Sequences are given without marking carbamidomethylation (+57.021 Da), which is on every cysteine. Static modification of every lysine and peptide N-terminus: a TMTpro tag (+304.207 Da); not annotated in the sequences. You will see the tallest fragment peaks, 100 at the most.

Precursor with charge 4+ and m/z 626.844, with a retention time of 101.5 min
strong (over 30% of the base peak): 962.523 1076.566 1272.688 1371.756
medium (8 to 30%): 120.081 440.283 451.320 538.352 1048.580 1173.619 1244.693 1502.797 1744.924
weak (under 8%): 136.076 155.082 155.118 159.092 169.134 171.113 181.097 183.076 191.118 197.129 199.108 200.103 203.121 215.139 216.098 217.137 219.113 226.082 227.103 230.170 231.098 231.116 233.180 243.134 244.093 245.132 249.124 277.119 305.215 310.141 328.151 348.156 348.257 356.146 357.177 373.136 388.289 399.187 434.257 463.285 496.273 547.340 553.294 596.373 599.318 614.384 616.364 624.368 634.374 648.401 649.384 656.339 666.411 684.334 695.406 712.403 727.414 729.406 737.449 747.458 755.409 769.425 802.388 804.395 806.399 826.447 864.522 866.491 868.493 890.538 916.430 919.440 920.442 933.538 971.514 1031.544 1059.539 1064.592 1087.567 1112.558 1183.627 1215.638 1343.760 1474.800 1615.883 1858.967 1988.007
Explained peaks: 451.320: y1 +K | 614.384: y2 +Y | 729.406: y3 +D | 434.257: b1 +E | 547.340: b2 +I | 634.374: b3 +S | 747.458: b4 +L | 933.538: b5 +W | 596.373: y2-H2O | 616.364: b3-H2O | 120.081: Imm-F | 136.076: Imm-Y | 159.092: Imm-W | 305.215: cleaved tag
Possible peptides: {"EISLWFQPEELVDYK": 0.90}
Formula: C106[13C]14H180N20[15N]4O33
Monoisotopic mass: 2503.3496 Da
Matched intensity: 14%
Bond coverage: 8 of 14
From protein: Nucleoside diphosphate kinase A (Nme1, Q05982)
Taxon: Rattus norvegicus
Measured neutral mass: 2503.347 Da
Order not fixed by the main ion series: F6-V12

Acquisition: Sample origin: Rattus norvegicus. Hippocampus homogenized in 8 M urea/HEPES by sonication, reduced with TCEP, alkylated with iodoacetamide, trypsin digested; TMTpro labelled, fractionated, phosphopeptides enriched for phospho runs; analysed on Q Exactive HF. Experimental condition: material: hippocampus; time: aged (70 weeks old at start); tmt mix: ethanol gavage and water gavage rats; fraction: 4. Enzymatic digestion was performed using trypsin. The measurements were made on Q Exactive HF.